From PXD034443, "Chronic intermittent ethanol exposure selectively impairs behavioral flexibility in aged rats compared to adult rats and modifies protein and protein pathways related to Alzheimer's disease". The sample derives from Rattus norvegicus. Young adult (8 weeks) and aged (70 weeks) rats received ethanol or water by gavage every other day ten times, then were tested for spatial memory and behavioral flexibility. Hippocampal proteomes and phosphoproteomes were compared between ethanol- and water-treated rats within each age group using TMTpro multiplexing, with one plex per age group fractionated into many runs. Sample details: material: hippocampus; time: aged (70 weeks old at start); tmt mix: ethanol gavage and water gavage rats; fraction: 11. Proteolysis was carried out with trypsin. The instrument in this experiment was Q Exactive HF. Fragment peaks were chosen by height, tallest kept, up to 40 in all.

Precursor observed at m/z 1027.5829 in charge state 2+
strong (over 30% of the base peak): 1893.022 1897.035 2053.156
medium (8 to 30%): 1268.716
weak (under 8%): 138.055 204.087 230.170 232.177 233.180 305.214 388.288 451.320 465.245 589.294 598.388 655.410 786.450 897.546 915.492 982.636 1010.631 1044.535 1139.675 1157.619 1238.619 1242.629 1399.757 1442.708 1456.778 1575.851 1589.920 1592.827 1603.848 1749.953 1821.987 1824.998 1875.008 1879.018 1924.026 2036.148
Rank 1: [TMTpro]-C[Carbamidomethyl]K[TMTpro]LEEMGFK[TMTpro]
Confidence: 0.99
PTMs: a TMTpro tag on the N-terminus, carbamidomethylation on C1, a TMTpro tag on K2 and a TMTpro tag on K9
Formula: C73[13C]21H155N15[15N]6O24S2
Calculated mass: 2053.1522 Da
Precursor mass error: -0.5 ppm
Backbone bonds with an ion: 8 of 8
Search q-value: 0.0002
Residues whose order the peaks leave open: none
Identified fragments:
mz,ion
451.320,y1+
598.388,y2+
655.410,y3+
786.450,y4+
915.492,y5+
1044.535,y6+
1157.619,y7+
1589.920,y8+
465.245,b1+
897.546,b2+
1010.631,b3+
1139.675,b4+
1268.716,b5+
1399.757,b6+
1456.778,b7+
1603.848,b8+
982.636,a3+
1575.851,a8+
305.214,intact tag